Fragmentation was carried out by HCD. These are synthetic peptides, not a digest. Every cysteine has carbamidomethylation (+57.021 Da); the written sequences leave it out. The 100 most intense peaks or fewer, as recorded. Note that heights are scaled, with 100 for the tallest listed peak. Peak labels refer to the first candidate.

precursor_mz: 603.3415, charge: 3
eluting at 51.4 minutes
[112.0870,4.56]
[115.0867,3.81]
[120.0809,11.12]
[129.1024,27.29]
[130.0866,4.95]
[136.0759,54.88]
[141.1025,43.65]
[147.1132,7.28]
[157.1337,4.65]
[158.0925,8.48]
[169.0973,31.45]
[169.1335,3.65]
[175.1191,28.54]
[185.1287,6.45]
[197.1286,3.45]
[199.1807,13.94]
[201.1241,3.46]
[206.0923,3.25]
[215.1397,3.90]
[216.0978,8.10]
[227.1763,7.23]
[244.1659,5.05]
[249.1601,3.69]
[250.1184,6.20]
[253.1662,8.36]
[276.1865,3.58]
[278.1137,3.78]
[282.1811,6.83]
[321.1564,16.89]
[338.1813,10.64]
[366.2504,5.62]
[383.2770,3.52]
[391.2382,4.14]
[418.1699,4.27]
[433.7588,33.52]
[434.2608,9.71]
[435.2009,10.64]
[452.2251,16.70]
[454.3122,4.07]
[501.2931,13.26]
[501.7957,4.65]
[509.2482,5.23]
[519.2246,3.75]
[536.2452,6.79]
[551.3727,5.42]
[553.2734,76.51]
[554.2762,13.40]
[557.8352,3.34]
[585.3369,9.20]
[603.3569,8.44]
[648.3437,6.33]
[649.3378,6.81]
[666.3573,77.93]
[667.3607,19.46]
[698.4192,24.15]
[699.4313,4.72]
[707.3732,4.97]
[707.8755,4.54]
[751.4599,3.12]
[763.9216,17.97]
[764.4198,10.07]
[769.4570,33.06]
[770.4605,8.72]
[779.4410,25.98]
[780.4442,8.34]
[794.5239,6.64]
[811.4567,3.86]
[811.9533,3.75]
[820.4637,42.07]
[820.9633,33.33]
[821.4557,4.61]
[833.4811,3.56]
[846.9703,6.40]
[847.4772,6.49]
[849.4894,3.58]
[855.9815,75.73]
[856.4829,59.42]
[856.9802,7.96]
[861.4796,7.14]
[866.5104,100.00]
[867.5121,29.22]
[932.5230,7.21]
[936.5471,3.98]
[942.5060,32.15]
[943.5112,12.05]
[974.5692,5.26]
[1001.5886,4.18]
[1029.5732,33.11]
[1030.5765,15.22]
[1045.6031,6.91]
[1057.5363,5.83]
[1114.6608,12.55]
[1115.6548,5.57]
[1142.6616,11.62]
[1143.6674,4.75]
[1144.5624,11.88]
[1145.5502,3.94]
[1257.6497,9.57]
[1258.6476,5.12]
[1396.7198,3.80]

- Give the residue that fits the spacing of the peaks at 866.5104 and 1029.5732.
  For a gap of 163.0628, the match is tyrosine (Y), with residue mass 163.0633.

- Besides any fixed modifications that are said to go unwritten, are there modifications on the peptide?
  Nope.

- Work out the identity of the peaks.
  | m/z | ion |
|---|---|
| 175.1191 | y1 +R |
| 338.1813 | y2 +Y |
| 452.2251 | y3 +N |
| 553.2734 | y4 +T |
| 666.3573 | y5 +L |
| 779.4410 | y6 +L |
| 942.5060 | y7 +Y |
| 1057.5363 | y8 +D |
| 1144.5624 | y9 +S |
| 1257.6497 | y10 +L |
| 707.3732 | y11++ +R |
| 763.9216 | y12++ +L |
| 820.4637 | y13++ +L |
| 855.9815 | y14++ +A |
| 169.0973 | b2 +PA |
| 282.1811 | b3 +L |
| 551.3727 | b5 +LR |
| 276.1865 | b5++ |
| 866.5104 | b8 +LSD |
| 433.7588 | b8++ |
| 1029.5732 | b9 +Y |
| 1142.6616 | b10 +L |
| 158.0925 | y1-NH3 |
| 321.1564 | y2-NH3 |
| 435.2009 | y3-NH3 |
| 536.2452 | y4-NH3 |
| 648.3437 | y5-H2O |
| 1396.7198 | y11-NH3 |
| 811.4567 | y13-H2O++ |
| 846.9703 | y14-H2O++ |
| 849.4894 | b8-NH3 |
| 141.1025 | a2 |
| 1114.6608 | a10 |
| 157.1337 | AL-CO internal |
| 185.1287 | AL internal |
| 197.1286 | LT-H2O internal |
| 199.1807 | LL-CO internal |
| 201.1241 | LS internal |
| 215.1397 | LT internal |
| 216.0978 | TN internal |
| 227.1763 | LL internal |
| 250.1184 | NY-CO internal |
| 278.1137 | NY internal |
| 383.2770 | LLR internal |
| 454.3122 | ALLR internal |
| 112.0870 | imm R-NH3 |
| 136.0759 | imm Y |
| 434.2608 | b8++ 13C |
| 554.2762 | y4 13C |
| 667.3607 | y5 13C |
| 707.8755 | y11++ 13C |
| 764.4198 | y12++ 13C |
| 780.4442 | y6 13C |
| 811.9533 | y13-H2O++ 13C |
| 820.9633 | y13++ 13C |
| 847.4772 | y14-H2O++ 13C |
| 856.4829 | y14++ 13C |
| 856.9802 | y14++ 13C2 |
| 867.5121 | b8 13C |
| 943.5112 | y7 13C |
| 1030.5765 | b9 13C |
| 1115.6548 | a10 13C |
| 1143.6674 | b10 13C |
| 1258.6476 | y10 13C |

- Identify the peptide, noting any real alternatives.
  PALLRLSDYLLTNYR, 0.99

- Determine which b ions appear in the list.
  b2, b3, b5, b8, b9 and b10.

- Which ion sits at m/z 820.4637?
  The peak at m/z 820.4637 is assigned to y13++, which represents the last 13 residues (LLRLSDYLLTNYR), charge 2+.

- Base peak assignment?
  m/z 866.5104 represents b8, namely the first 8 residues (PALLRLSD), charge 1+.

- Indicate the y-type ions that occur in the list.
  y1, y2, y3, y4, y5, y6, y7, y8, y9, y10, y11, y12, y13 and y14.